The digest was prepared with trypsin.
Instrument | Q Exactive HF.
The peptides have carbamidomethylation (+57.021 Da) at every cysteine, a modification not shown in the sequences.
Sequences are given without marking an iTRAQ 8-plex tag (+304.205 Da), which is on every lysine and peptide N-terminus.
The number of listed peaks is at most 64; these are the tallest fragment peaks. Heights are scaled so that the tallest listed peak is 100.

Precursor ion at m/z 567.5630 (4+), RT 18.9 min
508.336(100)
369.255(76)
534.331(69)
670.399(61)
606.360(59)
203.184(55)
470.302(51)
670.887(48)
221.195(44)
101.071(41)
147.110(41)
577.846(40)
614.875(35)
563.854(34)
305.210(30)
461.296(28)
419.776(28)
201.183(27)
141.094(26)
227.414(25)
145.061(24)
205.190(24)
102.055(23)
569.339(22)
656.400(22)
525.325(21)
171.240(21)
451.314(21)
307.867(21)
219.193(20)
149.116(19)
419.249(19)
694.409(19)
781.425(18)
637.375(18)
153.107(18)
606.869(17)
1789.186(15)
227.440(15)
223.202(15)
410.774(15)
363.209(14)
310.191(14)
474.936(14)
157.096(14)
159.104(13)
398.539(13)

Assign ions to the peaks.
  508.336 y2+
  369.255 b1++
  534.331 b4++
  606.360 b6++
  470.302 b3++
  101.071 immonium Q
  577.846 b5++
  305.210 cleaved tag
  461.296 b3-H2O++
  419.776 b2++
  145.061 internal-SG
  102.055 immonium E
  569.339 b5-NH3++
  525.325 b4-H2O++
  451.314 y1+
  781.425 y5+
  637.375 y3+
  410.774 b2-H2O++

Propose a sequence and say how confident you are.
KTTQSGQM[+15.9949]SGEGK
Assignment confidence: 0.99

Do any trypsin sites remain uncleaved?
Yes: after K1 (1 in all).

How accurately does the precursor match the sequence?
Error in ppm: -5.6 (calculated m/z 567.5662).

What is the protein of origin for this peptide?
Cleavage and polyadenylation specificity factor subunit 6 (CPSF6, A0A452E5B8), residues 173 to 185.